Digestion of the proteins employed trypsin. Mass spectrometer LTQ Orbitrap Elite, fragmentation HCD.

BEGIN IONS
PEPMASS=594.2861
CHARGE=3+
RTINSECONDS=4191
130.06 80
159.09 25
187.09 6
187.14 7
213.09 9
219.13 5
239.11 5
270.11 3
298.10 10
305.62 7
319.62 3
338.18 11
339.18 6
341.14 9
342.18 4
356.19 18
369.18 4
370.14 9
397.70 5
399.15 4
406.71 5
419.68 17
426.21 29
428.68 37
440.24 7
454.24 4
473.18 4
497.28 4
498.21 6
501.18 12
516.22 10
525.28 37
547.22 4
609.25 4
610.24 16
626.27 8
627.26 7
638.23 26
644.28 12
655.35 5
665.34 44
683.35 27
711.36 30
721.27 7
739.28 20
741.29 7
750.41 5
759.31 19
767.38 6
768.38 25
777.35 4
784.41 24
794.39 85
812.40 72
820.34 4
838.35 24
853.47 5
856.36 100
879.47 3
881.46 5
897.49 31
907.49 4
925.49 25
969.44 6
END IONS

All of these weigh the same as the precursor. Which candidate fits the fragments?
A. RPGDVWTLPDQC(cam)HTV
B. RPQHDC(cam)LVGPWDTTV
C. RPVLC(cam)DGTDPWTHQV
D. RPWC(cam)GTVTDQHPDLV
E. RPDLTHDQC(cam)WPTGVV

Result: A, RPGDVWTLPDQC(cam)HTV. Tally of matched b and y ions: 14 for A, 1 for B, 1 for C, 1 for D and 0 for E.

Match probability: 99%
Fragment annotation: y_2 +TV (219.13), y_3 +H (356.19), y_4 +C(cam) (516.22), y_5 +Q (644.28), y_6 +D (759.31), y_7 +P (856.36), y_7 2+ (428.68), y_8 +L (969.44), b_4 (426.21), b_5 +V (525.28), b_6 +W (711.36), b_7 +T (812.40), b_7 2+ (406.71), b_8 +L (925.49), y_3-H2O (338.18), y_4-H2O (498.21), y_5-H2O (626.27), y_5-NH3 (627.26), y_6-H2O (741.29), y_7-H2O (838.35), y_7-H2O 2+ (419.68), b_7-H2O (794.39), b_7-H2O 2+ (397.70), b_8-H2O (907.49), b_8-H2O 2+ (454.24), a_5 (497.28), a_7 (784.41), a_8 (897.49), internal-PD (213.09), internal-HT (239.11), internal-PGD (270.11), internal-C(cam)H (298.10), internal-PDQ (341.14), internal-PGDV (369.18), internal-C(cam)HT (399.15), internal-PDQC(cam) (501.18), internal-PDQC(cam)H (638.23), internal-PDQC(cam)HT (739.28), imm W (159.09)